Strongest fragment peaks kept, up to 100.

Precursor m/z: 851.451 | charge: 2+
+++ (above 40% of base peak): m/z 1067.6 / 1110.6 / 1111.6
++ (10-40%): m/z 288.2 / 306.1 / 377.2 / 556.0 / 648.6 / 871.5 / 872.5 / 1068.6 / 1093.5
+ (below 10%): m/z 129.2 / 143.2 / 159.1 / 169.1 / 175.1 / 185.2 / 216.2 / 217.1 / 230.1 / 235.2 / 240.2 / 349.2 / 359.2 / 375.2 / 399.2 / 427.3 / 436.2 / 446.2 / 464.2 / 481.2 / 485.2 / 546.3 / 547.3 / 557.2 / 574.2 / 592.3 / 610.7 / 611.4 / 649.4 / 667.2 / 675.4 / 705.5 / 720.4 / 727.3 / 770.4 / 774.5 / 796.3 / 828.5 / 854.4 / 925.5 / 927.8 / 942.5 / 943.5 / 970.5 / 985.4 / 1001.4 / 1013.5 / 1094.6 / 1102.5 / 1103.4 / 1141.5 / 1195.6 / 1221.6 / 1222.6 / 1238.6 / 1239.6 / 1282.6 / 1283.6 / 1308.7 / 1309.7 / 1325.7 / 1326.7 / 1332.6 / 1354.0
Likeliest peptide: FSAASQPAAPVTK(carb)EVR (confidence 80%); else other (confidence 20%)
Precursor neutral mass: 1700.887 Da
Explained peaks:
175.1  y1
217.1  b2-H2O
235.2  b2
288.2  b3-H2O
306.1  b3
349.2  a4
359.2  b4-H2O
377.2  b4
436.2  a5
446.2  b5-H2O
464.2  b5
556.0  y10++
574.2  b6-H2O or y4
592.3  b6
675.4  y5
774.5  y6
854.4  y7-NH3
871.5  y7
872.5  y7 isotope
925.5  y8-NH3
942.5  y8
943.5  y8 isotope
1013.5  y9
1093.5  y10-NH3
1094.6  y10-NH3 isotope
1110.6  y10
1111.6  y10 isotope
1221.6  y11-NH3
1222.6  y11-NH3 isotope
1238.6  y11
1239.6  y11 isotope
1282.6  b13-NH3
1283.6  b13-NH3 isotope
1308.7  y12-NH3
1309.7  y12-NH3 isotope
1325.7  y12
1326.7  y12 isotope

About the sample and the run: The protein sample was treated with trypsin for digestion. The instrument in this experiment was Orbitrap Fusion; ions were fragmented by HCD. Expect fragment mass errors of up to 0.5 m/z.